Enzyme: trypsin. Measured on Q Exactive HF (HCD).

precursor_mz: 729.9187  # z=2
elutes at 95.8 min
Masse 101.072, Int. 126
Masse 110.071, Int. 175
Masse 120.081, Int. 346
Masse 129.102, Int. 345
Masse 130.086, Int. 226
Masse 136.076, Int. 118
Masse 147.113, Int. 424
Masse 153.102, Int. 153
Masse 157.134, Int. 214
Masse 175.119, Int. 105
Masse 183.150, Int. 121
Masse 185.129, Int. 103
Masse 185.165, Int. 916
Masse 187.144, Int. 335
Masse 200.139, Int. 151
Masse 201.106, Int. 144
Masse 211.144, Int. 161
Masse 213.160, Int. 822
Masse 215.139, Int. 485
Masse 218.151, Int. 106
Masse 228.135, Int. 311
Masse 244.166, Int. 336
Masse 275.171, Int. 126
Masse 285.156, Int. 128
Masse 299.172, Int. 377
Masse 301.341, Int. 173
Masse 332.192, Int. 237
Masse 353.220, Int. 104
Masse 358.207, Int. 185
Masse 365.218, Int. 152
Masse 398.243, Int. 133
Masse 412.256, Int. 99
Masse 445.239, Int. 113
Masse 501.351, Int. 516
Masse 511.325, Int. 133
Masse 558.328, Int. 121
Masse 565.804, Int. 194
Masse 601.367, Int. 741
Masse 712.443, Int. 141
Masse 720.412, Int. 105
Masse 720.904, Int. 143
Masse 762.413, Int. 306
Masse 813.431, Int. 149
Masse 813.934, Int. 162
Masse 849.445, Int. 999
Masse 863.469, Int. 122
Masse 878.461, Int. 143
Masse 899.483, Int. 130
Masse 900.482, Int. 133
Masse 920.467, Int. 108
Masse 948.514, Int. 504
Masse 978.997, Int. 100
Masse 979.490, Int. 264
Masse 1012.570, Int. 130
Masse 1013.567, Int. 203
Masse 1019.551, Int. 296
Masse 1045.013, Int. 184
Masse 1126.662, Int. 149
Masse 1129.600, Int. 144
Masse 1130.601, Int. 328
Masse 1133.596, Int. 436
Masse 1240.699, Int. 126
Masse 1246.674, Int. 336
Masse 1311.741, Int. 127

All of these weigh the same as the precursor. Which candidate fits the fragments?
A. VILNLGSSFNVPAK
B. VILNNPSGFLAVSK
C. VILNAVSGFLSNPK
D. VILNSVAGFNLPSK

(C)
Ion types: b and y; matched: 8 for A, 5 for B, 13 for C and 7 for D.

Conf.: 0.99
Labelled peaks: y1 at 147.113, y2 at 244.166, y3 at 358.207, y4 at 445.239, y5 at 558.328, y7 at 762.413, y8 at 849.445, y9 at 948.514, y10 at 1019.551, y11 at 1133.596, y12 at 1246.674, b2 at 213.160, b5 at 511.325, y1-H2O at 129.102, y1-NH3 at 130.086, a2 at 185.165, precursor-H2O^2 at 720.904, int(LN-CO) at 200.139, int(LN) at 228.135, int(NAV) at 285.156, int(LNA) at 299.172, int(ILNA) at 412.256, imm. F at 120.081